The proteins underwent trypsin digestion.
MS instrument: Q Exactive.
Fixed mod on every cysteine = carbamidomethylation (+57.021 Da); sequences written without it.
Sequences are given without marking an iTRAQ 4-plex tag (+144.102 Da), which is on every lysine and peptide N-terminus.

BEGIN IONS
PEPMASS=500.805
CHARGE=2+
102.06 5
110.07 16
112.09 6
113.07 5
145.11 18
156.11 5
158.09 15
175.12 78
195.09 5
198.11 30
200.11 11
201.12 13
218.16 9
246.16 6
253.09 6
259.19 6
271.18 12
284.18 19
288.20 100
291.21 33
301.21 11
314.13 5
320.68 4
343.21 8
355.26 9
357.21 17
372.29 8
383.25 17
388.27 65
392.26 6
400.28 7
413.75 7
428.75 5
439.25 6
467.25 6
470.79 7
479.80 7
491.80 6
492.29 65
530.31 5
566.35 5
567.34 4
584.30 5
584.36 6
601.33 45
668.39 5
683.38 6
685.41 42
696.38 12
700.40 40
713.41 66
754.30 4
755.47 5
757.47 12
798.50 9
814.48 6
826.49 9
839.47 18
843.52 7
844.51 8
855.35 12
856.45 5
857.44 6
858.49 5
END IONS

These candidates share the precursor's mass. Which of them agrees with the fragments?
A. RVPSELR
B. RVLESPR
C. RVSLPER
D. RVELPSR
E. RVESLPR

It is A, RVPSELR.

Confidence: 0.95
Peaks accounted for: 102.06 [imm(E)]; 112.09 [imm(R-NH3)]; 145.11 [whole tag]; 158.09 [y1-NH3]; 175.12 [y1]; 271.18 [y2-NH3]; 288.20 [y2]; 301.21 [b1]; 314.13 [int PSE]; 357.21 [b5 2+]; 372.29 [a2]; 383.25 [b2-NH3]; 400.28 [b2]; 413.75 [b6 2+]; 491.80 [prec-H2O 2+]; 492.29 [prec-NH3 2+]; 566.35 [b4-H2O]; 567.34 [b4-NH3]; 584.30 [y5-NH3]; 584.36 [b4]; 601.33 [y5]; 683.38 [y6-NH3]; 685.41 [a5]; 696.38 [b5-NH3]; 700.40 [y6]; 713.41 [b5]; 798.50 [a6]; 826.49 [b6]